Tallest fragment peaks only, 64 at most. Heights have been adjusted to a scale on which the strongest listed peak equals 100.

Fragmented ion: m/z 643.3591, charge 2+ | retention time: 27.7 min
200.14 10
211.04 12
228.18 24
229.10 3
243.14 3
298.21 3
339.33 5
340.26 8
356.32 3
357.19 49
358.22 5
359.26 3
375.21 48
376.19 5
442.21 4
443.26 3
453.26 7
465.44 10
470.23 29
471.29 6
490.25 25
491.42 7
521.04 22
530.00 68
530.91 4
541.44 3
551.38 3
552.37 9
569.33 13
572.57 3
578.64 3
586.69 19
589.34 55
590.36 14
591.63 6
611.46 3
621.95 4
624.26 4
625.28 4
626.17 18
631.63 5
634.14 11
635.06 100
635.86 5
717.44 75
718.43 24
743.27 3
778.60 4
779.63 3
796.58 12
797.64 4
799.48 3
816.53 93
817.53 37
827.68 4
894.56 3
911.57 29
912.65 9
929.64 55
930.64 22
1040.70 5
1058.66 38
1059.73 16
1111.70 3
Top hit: NLEIVKVDAER
How sure: very strong, 99%
Modified residues: none | Matched intensity: 81% | Cleavages seen: 9 of 10 | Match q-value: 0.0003 | Protein's organism: Bacillus subtilis | Neutral mass: 1284.704 Da
Identified fragments:
375.21	y3
490.25	y4
589.34	y5
717.44	y6
816.53	y7
929.64	y8
465.44	y8^2
1058.66	y9
530.00	y9^2
586.69	y10^2
228.18	b2
357.19	b3
470.23	b4
569.33	b5
796.58	b7
911.57	b8
1111.70	b10
799.48	y7-NH3
1040.70	y9-H2O
521.04	y9-H2O^2
211.04	b2-NH3
339.33	b3-H2O
340.26	b3-NH3
453.26	b4-NH3
551.38	b5-H2O
552.37	b5-NH3
778.60	b7-H2O
894.56	b8-NH3
200.14	a2
541.44	a5
376.19	y3 13C
471.29	b4 13C
491.42	y4 13C
590.36	y5 13C
718.43	y6 13C
797.64	b7 13C
817.53	y7 13C
912.65	b8 13C
930.64	y8 13C
1059.73	y9 13C

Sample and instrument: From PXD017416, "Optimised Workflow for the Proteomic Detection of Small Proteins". Taxonomy: Bacillus subtilis subsp. subtilis str. 168. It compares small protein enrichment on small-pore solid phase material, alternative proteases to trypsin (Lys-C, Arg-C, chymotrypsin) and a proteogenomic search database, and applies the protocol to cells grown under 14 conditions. The proteins underwent trypsin digestion. Ion dissociation was performed by CID. Fragments were measured at unit resolution, so match them within 0.5 m/z.